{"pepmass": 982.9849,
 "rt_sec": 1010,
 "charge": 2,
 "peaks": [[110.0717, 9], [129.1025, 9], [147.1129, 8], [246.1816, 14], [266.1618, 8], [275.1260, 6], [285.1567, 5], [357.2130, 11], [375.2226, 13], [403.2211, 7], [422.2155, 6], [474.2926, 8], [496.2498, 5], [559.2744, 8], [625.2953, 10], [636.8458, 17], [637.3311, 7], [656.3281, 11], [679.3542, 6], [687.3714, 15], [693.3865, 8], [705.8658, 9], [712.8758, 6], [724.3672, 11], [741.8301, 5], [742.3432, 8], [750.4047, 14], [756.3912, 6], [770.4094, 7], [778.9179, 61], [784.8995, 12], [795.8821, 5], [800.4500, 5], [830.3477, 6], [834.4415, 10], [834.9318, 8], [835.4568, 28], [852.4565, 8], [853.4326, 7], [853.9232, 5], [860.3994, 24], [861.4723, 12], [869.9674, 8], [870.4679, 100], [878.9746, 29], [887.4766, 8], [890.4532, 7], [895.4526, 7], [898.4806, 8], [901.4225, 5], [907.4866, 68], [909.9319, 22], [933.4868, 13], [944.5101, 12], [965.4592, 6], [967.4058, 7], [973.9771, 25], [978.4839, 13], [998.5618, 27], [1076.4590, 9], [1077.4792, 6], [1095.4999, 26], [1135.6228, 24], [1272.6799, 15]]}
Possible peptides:
#1 C(+47.98)GSLGNIHHKPGGGQVEVK [good]
Modifications: trioxidation on C1
Chemical formula: C81H133N27O28S
Calculated monoisotopic mass: 1963.9534 Da
Precursor mass error: +0.9 ppm
Matched intensity: 75%
Backbone bonds with an ion: 15 of 18
Organism: Homo sapiens
Measured neutral mass: 1963.955 Da
Order taken from the database: P11-G12, G13-Q15
Fragment annotation: 870.4679 (y_9+), 907.4866 (y_18++), 778.9179 (y_15++), 878.9746 (y_17++), 835.4568 (y_16++), 998.5618 (y_10+), 1095.4999 (b_10+), 973.9771 (p-H2O++), 1135.6228 (y_11+), 860.3994 (b_17++), 909.9319 (b_18++), 636.8458 (y_12++), 1272.6799 (y_12+), 246.1816 (y_2+), 750.4047 (y_14++), 375.2226 (y_3+), 357.2130 (y_3-H2O+), 625.2953 (b_12++), 129.1025 (y_1-H2O+), 110.0717 (immonium H), 474.2926 (y_4+), 852.4565 (y_9-H2O+), 898.4806 (y_18-H2O++), 266.1618 (HK internal), 693.3865 (y_13++), 869.9674 (y_17-H2O++), 147.1129 (y_1+), 967.4058 (b_9+), 770.4094 (y_15-NH3++), 403.2211 (HHK internal), 422.2155 (GNIH internal), 756.3912 (y_8-NH3+), 275.1260 (HH internal), 830.3477 (b_8+), 496.2498 (PGGGQV internal), 795.8821 (b_16++), 901.4225 (b_18-NH3++), 285.1567 (LGN internal)

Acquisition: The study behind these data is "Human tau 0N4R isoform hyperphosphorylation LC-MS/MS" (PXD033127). Sampled organism(s): Homo sapiens. The sample: material: recombinant tau 0N4R protein; genotype: wild type tau; treatment: PKA then SAPK4 phosphorylation. Protein cleavage by trypsin. The data come from Q Exactive.